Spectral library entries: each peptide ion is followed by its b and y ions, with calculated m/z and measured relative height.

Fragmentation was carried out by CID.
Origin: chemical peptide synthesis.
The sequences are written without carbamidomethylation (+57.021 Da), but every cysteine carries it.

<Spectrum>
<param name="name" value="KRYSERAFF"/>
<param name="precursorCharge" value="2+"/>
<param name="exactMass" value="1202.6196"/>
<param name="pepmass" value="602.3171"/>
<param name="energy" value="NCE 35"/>
<mzs>268.153 285.203 313.155 332.674 384.192 410.725 446.243 448.267 460.219 519.778 535.299 538.270 540.293 664.341 669.336 756.367 820.442 891.480 919.431 1038.548 1075.532</mzs>
<intensities>15 16 11 3 2 45 20 4 2 78 8 100 56 45 2 19 2 1 86 1 1</intensities>
<annotation>"b4 2+" "b2" "y2" "b5 2+" "y3" "b6 2+" "b7 2+" "b3" "y7 2+" "b8 2+" "b4" "y8 2+" "y4" "b5" "y5" "y6" "b6" "b7" "y7" "b8" "y8"</annotation>
</Spectrum>

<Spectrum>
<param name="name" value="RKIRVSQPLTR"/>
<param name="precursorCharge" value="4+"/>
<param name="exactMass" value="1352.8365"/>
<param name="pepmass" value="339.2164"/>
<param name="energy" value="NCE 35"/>
<mzs>138.587 143.105 175.119 185.468 195.129 199.647 218.490 243.655 247.501 276.167 277.698 290.187 307.685 319.526 322.538 351.201 357.221 360.233 370.748 389.251 393.916 398.287 400.735 434.777 483.304 486.303 539.846 554.389 614.362 740.489</mzs>
<intensities>1 1 1 1 1 1 1 67 1 72 1 36 30 1 54 59 1 29 3 10 1 1 1 100 1 16 1 1 1 1</intensities>
<annotation>"y2 2+" "b2 2+" "y1" "b4 3+" "y3 2+" "b3 2+" "b5 3+" "y4 2+" "b6 3+" "y2" "b4 2+" "b7 3+" "y5 2+" "y8 3+" "b8 3+" "y6 2+" "y9 3+" "b9 3+" "b6 2+" "y3" "b10 3+" "b3" "y7 2+" "b7 2+" "b8 2+" "y4" "b9 2+" "b4" "y5" "b6"</annotation>
</Spectrum>

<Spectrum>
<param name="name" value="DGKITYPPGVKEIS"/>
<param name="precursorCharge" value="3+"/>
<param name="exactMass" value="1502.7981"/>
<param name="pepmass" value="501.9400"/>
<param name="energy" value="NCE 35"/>
<mzs>151.079 173.056 219.134 258.145 288.174 301.151 339.676 348.177 365.211 388.203 413.737 414.235 436.729 465.240 476.271 495.269 514.774 515.282 575.340 578.822 602.335 632.361 643.343 666.382 678.346 699.885 729.414 775.398 826.467 872.451 929.473 989.530 1028.541 1156.636</mzs>
<intensities>1 1 2 1 2 1 1 1 4 20 100 100 16 15 5 1 2 3 4 1 2 8 8 1 43 42 32 2 2 5 1 1 1 1</intensities>
<annotation>"b3 2+" "b2" "y2" "b5 2+" "y5 2+" "b3" "b6 2+" "y3" "y7 2+" "b7 2+" "y8 2+" "b4" "b8 2+" "b9 2+" "y4" "y9 2+" "b10 2+" "b5" "y5" "b11 2+" "y11 2+" "y6" "b12 2+" "y12 2+" "b6" "b13 2+" "y7" "b7" "y8" "b8" "b9" "y9" "b10" "b11"</annotation>
</Spectrum>

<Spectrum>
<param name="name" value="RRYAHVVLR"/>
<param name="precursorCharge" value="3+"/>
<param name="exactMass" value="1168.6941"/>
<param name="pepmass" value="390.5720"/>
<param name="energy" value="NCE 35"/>
<mzs>144.605 157.108 175.119 194.139 238.640 274.159 288.203 312.203 313.210 342.688 347.722 387.271 429.253 441.756 476.273 486.340 498.299 507.304 547.310 623.399 684.369 694.436 783.437 857.499 882.506</mzs>
<intensities>1 19 100 4 8 18 18 29 24 44 22 8 8 78 12 76 84 39 7 11 2 5 1 4 1</intensities>
<annotation>"y2 2+" "b2 2+" "y1" "y3 2+" "b3 2+" "b4 2+" "y2" "y5 2+" "b2" "b5 2+" "y6 2+" "y3" "y7 2+" "b7 2+" "b3" "y4" "b8 2+" "y8 2+" "b4" "y5" "b5" "y6" "b6" "y7" "b7"</annotation>
</Spectrum>

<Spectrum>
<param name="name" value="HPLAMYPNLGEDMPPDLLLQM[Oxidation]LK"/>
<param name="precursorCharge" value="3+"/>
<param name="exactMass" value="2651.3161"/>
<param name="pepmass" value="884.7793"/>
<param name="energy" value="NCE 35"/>
<mzs>260.197 357.176 381.233 407.232 419.240 462.723 495.289 519.266 535.291 543.815 547.776 550.281 592.341 612.298 648.375 657.862 669.811 713.344 715.375 735.331 761.459 779.896 783.858 808.407 810.397 832.384 864.949 874.543 889.897 921.971 924.440 970.497 989.570 1002.982 1037.524 1059.524 1086.623 1094.545 1117.549 1123.553 1153.068 1183.676 1197.071 1209.609 1223.588 1253.613 1314.716 1338.615 1429.743 1469.655 1566.708 1615.807</mzs>
<intensities>1 2 1 6 2 2 2 7 12 5 5 10 100 14 19 16 58 24 7 59 15 8 6 1 18 8 3 16 3 2 7 12 5 22 12 25 22 5 3 17 3 87 9 5 4 21 7 11 4 42 1 2</intensities>
<annotation>"y2" "b6 2+" "y6 2+" "y3" "b4" "b8 2+" "y8 2+" "b9 2+" "y4" "y9 2+" "b10 2+" "b5" "y10 2+" "b11 2+" "y5" "y11 2+" "b12 2+" "b6" "y12 2+" "b13 2+" "y6" "y13 2+" "b14 2+" "y14 2+" "b7" "b15 2+" "y15 2+" "y7" "b16 2+" "y16 2+" "b8" "y17 2+" "y8" "b18 2+" "b9" "b19 2+" "y9" "b10" "y19 2+" "b20 2+" "y20 2+" "y10" "b21 2+" "y21 2+" "b11" "b22 2+" "y11" "b12" "y12" "b13" "b14" "y14"</annotation>
</Spectrum>

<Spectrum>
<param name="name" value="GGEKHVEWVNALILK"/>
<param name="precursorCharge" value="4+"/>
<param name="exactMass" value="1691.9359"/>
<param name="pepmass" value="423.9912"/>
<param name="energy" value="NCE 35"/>
<mzs>147.113 170.420 187.144 203.443 243.686 244.093 246.457 255.127 260.197 279.205 304.661 308.484 336.226 341.507 369.182 372.188 373.281 379.521 403.200 440.895 441.259 462.222 478.589 478.800 483.957 486.365 509.247 511.756 516.284 543.321 545.979 557.402 568.778 604.296 608.315 660.838 661.385 671.445 717.380 737.358 770.513 923.437 956.593 1022.505</mzs>
<intensities>3 1 3 1 11 11 1 1 14 3 1 1 3 3 1 1 73 16 30 27 27 2 7 7 2 20 4 13 2 6 2 10 28 100 1 8 10 2 2 1 1 1 1 1</intensities>
<annotation>"y1" "b5 3+" "y3 2+" "b6 3+" "y4 2+" "b3" "b7 3+" "b5 2+" "y2" "y5 2+" "b6 2+" "b8 3+" "y6 2+" "b9 3+" "b7 2+" "b4" "y3" "b10 3+" "b11 3+" "b12 3+" "y11 3+" "b8 2+" "b13 3+" "y8 2+" "y12 3+" "y4" "b5" "b9 2+" "b14 3+" "y9 2+" "y14 3+" "y5" "b10 2+" "b11 2+" "b6" "b12 2+" "y11 2+" "y6" "b13 2+" "b7" "y7" "b8" "y8" "b9"</annotation>
</Spectrum>

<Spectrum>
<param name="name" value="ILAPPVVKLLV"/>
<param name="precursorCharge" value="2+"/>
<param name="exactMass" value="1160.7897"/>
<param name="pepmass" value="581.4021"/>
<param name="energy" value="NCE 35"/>
<mzs>227.175 231.170 298.213 344.254 384.273 395.265 409.779 432.799 466.321 468.318 472.349 492.318 522.863 524.860 571.418 591.386 670.486 690.455 767.539 818.550 864.592 931.634 935.629 1044.718 1048.713</mzs>
<intensities>14 1 14 1 2 1 1 100 9 35 3 1 38 1 2 2 1 6 7 2 35 7 16 4 1</intensities>
<annotation>"b2" "y2" "b3" "y3" "y7 2+" "b4" "b8 2+" "y8 2+" "b9 2+" "y9 2+" "y4" "b5" "b10 2+" "y10 2+" "y5" "b6" "y6" "b7" "y7" "b8" "y8" "b9" "y9" "b10" "y10"</annotation>
</Spectrum>

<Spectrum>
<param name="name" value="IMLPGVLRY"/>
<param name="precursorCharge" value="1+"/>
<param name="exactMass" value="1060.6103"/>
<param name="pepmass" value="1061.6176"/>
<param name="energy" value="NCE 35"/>
<mzs>338.182 358.216 451.266 455.269 512.290 550.335 607.356 611.359 704.409 724.443 817.493 880.544 948.534</mzs>
<intensities>4 2 4 1 3 5 3 33 49 10 17 100 6</intensities>
<annotation>"y2" "b3" "y3" "b4" "b5" "y4" "y5" "b6" "y6" "b7" "y7" "b8" "y8"</annotation>
</Spectrum>

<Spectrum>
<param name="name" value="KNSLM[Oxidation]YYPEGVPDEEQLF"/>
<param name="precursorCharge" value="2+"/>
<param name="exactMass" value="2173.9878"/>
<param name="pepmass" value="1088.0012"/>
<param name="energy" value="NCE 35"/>
<mzs>330.177 407.229 443.261 536.271 590.297 600.274 649.808 665.314 698.334 753.360 780.341 820.369 877.394 884.890 916.423 948.920 976.462 1005.462 1013.476 1033.484 1142.519 1162.526 1199.540 1259.579 1298.609 1395.661 1422.642 1510.688 1585.706 1639.731 1732.741 1768.773 1845.825 1896.832</mzs>
<intensities>1 1 1 1 2 1 1 4 3 9 2 1 91 2 71 11 7 30 3 8 10 1 4 79 100 2 11 4 3 2 2 5 1 1</intensities>
<annotation>"b3" "y3" "b4" "y4" "b5" "b10 2+" "b11 2+" "y5" "b12 2+" "b6" "y6" "b14 2+" "y7" "b15 2+" "b7" "b16 2+" "y8" "b17 2+" "b8" "y9" "b9" "y10" "b10" "y11" "b11" "b12" "y12" "b13" "y13" "b14" "y14" "b15" "y15" "b16"</annotation>
</Spectrum>

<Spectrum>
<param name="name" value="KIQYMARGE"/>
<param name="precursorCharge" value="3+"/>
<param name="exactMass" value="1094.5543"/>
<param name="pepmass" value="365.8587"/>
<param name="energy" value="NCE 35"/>
<mzs>148.060 181.095 185.626 205.082 216.614 242.186 267.158 282.134 332.678 361.183 368.197 370.245 427.695 432.220 446.247 474.758 484.237 533.308 563.261 664.349 726.324 735.386</mzs>
<intensities>1 1 1 1 5 1 4 9 16 3 1 7 1 100 5 3 2 60 10 3 1 1</intensities>
<annotation>"y1" "y3 2+" "b3 2+" "y2" "y4 2+" "b2" "b4 2+" "y5 2+" "b5 2+" "y3" "b6 2+" "b3" "y7 2+" "y4" "b7 2+" "b8 2+" "y8 2+" "b4" "y5" "b5" "y6" "b6"</annotation>
</Spectrum>

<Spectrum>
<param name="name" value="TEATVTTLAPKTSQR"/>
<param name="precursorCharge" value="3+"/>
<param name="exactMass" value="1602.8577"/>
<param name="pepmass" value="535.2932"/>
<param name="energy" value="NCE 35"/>
<mzs>175.119 231.098 246.132 302.135 303.178 358.706 390.210 394.225 403.182 450.767 491.257 501.291 502.251 551.814 557.311 601.349 651.351 651.872 687.391 716.405 751.912 787.442 817.430 888.467 900.526 985.520 1201.690</mzs>
<intensities>1 10 1 2 1 1 1 1 1 1 1 2 1 7 1 9 1 16 100 1 3 1 1 1 1 1 1</intensities>
<annotation>"y1" "b2" "y4 2+" "b3" "y2" "y6 2+" "y3" "y7 2+" "b4" "y8 2+" "y4" "y9 2+" "b5" "y10 2+" "b11 2+" "y11 2+" "b13 2+" "y12 2+" "y13 2+" "y6" "y14 2+" "y7" "b8" "b9" "y8" "b10" "y11"</annotation>
</Spectrum>

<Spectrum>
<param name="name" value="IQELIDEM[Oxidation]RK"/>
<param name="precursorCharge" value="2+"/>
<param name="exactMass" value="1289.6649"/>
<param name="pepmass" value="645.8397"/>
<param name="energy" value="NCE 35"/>
<mzs>242.150 303.214 347.663 371.193 404.205 450.249 460.747 484.277 525.268 579.292 589.298 597.361 694.319 712.388 807.403 841.430 920.487 988.466 1049.530 1144.567 1177.588</mzs>
<intensities>28 4 1 46 3 18 6 41 45 100 42 25 64 35 57 4 44 2 71 8 1</intensities>
<annotation>"b2" "y2" "y5 2+" "b3" "y6 2+" "y3" "y7 2+" "b4" "y8 2+" "y4" "y9 2+" "b5" "y5" "b6" "y6" "b7" "y7" "b8" "y8" "b9" "y9"</annotation>
</Spectrum>